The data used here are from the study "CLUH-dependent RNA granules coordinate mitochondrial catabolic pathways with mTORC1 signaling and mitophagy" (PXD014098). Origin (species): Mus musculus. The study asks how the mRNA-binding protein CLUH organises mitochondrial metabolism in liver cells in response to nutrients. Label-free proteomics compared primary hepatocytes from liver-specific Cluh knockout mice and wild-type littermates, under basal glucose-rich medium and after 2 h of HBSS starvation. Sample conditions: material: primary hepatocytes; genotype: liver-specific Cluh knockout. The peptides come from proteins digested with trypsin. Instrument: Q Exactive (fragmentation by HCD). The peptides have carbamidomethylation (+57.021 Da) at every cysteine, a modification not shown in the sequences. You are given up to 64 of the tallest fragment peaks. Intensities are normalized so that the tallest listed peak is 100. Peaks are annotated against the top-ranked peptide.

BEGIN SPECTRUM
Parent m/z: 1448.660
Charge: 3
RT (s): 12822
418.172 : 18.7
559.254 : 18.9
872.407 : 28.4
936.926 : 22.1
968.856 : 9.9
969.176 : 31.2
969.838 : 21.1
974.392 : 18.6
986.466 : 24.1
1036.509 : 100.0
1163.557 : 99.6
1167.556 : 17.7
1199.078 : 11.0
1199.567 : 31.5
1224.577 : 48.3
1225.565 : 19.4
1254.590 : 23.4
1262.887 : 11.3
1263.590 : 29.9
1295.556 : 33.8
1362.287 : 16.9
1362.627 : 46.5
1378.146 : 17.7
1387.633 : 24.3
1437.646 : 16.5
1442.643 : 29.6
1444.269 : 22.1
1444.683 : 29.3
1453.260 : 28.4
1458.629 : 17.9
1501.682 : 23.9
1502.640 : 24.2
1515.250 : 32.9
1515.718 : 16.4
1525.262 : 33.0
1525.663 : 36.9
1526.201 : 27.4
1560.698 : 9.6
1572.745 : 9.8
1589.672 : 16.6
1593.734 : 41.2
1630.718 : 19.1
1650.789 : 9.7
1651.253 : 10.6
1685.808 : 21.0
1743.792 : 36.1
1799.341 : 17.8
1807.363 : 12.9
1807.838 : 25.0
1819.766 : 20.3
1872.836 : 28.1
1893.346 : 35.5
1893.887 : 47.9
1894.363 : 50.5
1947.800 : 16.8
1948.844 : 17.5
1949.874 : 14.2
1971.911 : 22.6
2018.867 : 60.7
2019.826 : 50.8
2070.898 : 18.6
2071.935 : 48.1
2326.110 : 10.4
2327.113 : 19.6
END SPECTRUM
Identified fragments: 1036.509 y9 | 1167.556 y10 +M | 1224.577 y11 +G | 1387.633 y12 +Y | 1501.682 y13 +N | 1630.718 y14 +E | 1743.792 y15 +L | 872.407 y15(2+) | 1872.836 y16 +E | 936.926 y16(2+) | 1971.911 y17 +V | 986.466 y17(2+) | 2326.110 y21 | 1163.557 y21(2+) | 1199.078 y22(2+) +A | 1378.146 y25(2+) +TEQ | 1593.734 y28(2+) +HYM | 1685.808 y30(2+) +AI | 1807.363 y32(2+) +QD | 1893.346 y34(2+) +GD | 1949.874 y35(2+) +L | 559.254 b5 | 974.392 b9 | 1295.556 b12 +AIH | 1458.629 b13 +Y | 1589.672 b14 +M | 1819.766 b16 +TE | 1947.800 b17 +Q | 2018.867 b18 +A | 1560.698 b28(2+) | 2070.898 b37(2+) | 1254.590 y23-NH3(2+) | 1442.643 precursor-H2O(3+) | 2327.113 y21 M+1
Sequences that fit:
  GSDWLGDQDAIHYMTEQAPASVVELENYGMPFSRTEDGK [99%]
Mods: none
Explained intensity: 55%
Cleavages seen: 21 of 38
Protein's organism: Mus musculus
Observed mass: 4342.958 Da
Stretches of unproven order: G1-W4, G6-D7, Q8-D9, A10-I11, T15-E16, P19-V22, P31-D37, G38-K39